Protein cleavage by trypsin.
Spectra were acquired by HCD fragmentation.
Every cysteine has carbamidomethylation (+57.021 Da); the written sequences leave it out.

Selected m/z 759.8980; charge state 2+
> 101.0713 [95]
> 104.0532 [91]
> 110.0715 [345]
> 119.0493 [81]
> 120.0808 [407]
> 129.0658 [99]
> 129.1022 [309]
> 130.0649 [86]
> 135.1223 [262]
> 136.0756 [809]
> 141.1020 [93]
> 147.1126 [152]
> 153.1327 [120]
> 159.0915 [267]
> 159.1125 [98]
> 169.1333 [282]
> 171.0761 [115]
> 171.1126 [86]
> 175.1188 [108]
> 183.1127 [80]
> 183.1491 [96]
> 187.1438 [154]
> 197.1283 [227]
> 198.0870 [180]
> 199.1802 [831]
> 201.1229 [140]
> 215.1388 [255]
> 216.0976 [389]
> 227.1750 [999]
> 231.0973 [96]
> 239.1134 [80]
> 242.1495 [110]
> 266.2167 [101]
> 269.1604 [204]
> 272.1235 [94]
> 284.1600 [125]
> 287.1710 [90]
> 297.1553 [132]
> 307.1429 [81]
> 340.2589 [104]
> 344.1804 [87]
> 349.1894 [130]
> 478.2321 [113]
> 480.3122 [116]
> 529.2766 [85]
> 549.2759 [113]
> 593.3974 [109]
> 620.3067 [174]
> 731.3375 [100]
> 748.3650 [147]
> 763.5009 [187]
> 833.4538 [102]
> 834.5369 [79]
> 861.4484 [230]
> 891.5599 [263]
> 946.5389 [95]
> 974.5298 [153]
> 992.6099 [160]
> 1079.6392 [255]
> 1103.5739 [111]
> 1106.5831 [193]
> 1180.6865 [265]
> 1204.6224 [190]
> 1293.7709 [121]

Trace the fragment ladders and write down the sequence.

Neutral mass 1517.781 Da (precursor m/z 759.8980, 2+).

y ions: C-terminus first, starting mass water plus a proton (19.018):
y1 147.1126: +128.0948 = K
y3 349.1894: +202.0768 = a gap that fits A + M, or D + S, or T + T (order open)
y4 478.2321: +129.0427 = E
y6 620.3067: +142.0746 = perhaps A + A
y7 748.3650: +128.0583 = Q
y8 861.4484: +113.0834 = L/I
y9 974.5298: +113.0814 = L/I
y10 1103.5739: +129.0441 = E
y11 1204.6224: +101.0485 = T
Final y -> MH+: 314.17 = a gap that fits K + W (order open)

We read the b series from the N-terminus, starting from a proton (1.007):
b 129.0658: +128.0585 = a gap that fits Q, or A + G (order open)
b 216.0976: +87.0318 = S

From b 216.0976, y 1204.6224 and the neutral mass: 99.08 = V

These steps get as far as <gap 128.0585>SVTELLQ<gap 142.0746>E<gap 202.0768>K, leaving the gaps open. L stands for leucine or isoleucine, which have the same mass.

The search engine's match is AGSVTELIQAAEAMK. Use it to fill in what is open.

- AG: calculated 128.059, observed 128.0585
- AA: calculated 142.074, observed 142.0746
- AM: calculated 202.078, observed 202.0768
Calculated mass 1517.776 Da; observed 1517.781 Da.

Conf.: 99%
Matched peaks: a2+ (101.0713); immonium M (104.0532); b2+ (129.0658); y1-H2O+ (129.1022); y1+ (147.1126); b3-H2O+ (198.0870); b3+ (216.0976); internal AAE (272.1235); b4-H2O+ (297.1553); internal TEL (344.1804); y3+ (349.1894); y4+ (478.2321); y6+ (620.3067); y7-NH3+ (731.3375); y7+ (748.3650); y8+ (861.4484); y9+ (974.5298); y10+ (1103.5739); y11+ (1204.6224)